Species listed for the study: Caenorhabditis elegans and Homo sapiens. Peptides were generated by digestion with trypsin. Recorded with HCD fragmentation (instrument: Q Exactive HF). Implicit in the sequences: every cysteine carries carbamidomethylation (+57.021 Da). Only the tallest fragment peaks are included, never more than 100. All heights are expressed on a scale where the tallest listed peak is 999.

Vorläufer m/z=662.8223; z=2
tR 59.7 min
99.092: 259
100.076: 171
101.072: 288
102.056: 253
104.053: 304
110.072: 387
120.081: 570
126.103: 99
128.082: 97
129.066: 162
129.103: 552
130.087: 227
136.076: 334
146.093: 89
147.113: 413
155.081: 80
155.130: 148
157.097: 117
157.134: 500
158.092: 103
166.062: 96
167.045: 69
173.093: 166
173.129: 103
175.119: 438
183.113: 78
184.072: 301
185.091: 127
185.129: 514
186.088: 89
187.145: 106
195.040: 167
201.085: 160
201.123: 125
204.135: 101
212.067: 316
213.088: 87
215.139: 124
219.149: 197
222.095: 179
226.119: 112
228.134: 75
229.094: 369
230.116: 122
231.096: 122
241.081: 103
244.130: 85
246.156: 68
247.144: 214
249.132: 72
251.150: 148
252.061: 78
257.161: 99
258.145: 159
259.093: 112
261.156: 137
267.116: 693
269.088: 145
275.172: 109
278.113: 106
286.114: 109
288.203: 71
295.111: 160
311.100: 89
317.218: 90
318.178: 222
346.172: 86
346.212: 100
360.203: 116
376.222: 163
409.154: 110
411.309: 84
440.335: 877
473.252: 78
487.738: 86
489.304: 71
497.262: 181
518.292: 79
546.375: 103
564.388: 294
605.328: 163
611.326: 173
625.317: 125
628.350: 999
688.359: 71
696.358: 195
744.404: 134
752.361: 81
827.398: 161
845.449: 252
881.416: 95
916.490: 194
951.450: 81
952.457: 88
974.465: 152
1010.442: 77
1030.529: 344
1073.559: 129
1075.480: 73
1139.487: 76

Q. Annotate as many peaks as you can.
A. 175.119 [y1] | 744.404 [y6] | 845.449 [y7] | 916.490 [y8] | 1030.529 [y9] | 295.111 [b2] | 409.154 [b3] | 158.092 [y1-17] | 257.161 [y2-17] | 267.116 [a2] | 102.056 [E immonium] | 104.053 [M immonium] | 136.076 [Y immonium]

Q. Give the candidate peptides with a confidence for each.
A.
#1 MYNATNNELVR (very high, 99%)

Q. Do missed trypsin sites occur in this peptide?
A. Missed sites: 0.

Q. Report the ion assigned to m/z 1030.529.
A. That peak, m/z 1030.529, is y9: the last 9 residues (NATNNELVR), charge 1+.

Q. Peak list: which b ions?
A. b2 and b3.